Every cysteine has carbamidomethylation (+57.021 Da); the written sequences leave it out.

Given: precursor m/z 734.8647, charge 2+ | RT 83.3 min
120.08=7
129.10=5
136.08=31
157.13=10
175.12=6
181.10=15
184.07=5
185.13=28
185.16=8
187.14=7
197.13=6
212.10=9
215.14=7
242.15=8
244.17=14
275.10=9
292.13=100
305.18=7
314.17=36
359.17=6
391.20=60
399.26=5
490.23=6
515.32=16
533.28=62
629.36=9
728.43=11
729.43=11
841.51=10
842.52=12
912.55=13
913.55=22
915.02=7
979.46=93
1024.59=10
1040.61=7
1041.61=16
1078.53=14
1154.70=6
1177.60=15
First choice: YQVVPFSDPNFR - 90%
Mods: none
Bonds covered: 5 of 11
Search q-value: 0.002
Protein: Ammonium-dependent carbamoyl phosphate synthetase (A0A0F7SR08)
Location: 296-307
Species: Phaffia rhodozyma
Assigned peaks: 292.13 b2, 979.46 y8, 533.28 y4, 391.20 b3, 136.08 imm(Y), 1177.60 y10, 1078.53 y9, 212.10 PN internal, 275.10 b2-NH3, 120.08 imm(F), 359.17 y6-H2O++, 490.23 y8++, 175.12 y1, 197.13 VP internal
Apparently also in the isolation window: LAEIQAIVNPISAK (2+), giving 185.13 b2, 305.18 y3, 314.17 b3, 515.32 y5, 629.36 y6, 728.43 y7, 841.51 y8, 912.55 y9, 1040.61 y10

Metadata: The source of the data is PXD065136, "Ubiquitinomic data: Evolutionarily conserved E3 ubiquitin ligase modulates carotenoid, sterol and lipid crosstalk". The specimen is from Phaffia rhodozyma. Sample conditions: strain: CBS 6938; genotype: wild type; material: cells; time: 12 h culture; extract: K-ε-GG ubiquitin remnant peptide enrichment. Cleaved with trypsin. Spectra were acquired by HCD fragmentation; the instrument was Q Exactive HF-X.